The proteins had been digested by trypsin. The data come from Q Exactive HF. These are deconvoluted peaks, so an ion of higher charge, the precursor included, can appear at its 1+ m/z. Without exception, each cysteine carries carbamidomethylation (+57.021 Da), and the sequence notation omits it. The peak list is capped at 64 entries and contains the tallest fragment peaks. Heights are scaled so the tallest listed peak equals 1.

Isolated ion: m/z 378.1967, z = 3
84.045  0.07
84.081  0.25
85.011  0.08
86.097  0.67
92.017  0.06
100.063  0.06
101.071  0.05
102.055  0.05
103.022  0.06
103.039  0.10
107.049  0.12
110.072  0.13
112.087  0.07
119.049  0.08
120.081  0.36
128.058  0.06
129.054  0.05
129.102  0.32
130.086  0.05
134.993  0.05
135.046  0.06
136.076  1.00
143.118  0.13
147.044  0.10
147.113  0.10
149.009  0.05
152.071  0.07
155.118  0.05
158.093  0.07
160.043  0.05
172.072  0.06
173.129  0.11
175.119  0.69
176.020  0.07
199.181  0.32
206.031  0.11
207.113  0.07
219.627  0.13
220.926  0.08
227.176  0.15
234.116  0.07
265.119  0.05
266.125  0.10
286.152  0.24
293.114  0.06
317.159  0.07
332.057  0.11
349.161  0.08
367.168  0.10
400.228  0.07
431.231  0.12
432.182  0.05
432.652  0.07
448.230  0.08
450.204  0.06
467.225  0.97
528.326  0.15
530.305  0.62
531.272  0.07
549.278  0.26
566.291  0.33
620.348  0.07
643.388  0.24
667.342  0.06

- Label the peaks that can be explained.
  136.076: imm. Y
467.225: y3+
175.119: y1+
566.291: y4+
549.278: b6-H2O+
286.152: y2-H2O+
110.072: imm. H
266.125: b3+
349.161: b4-H2O+
448.230: b5-H2O+
234.116: y3++
112.087: imm. R-NH3
84.045: imm. E-H2O
158.093: y1-NH3+
531.272: y9++
667.342: y5+
293.114: int. YE
101.071: a2+
265.119: int. YE-CO
102.055: imm. E

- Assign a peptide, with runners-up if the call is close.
  - AGHTVTVYER | 0.99

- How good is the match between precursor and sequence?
  m/z (calc) = 378.1964; error = +0.9 ppm.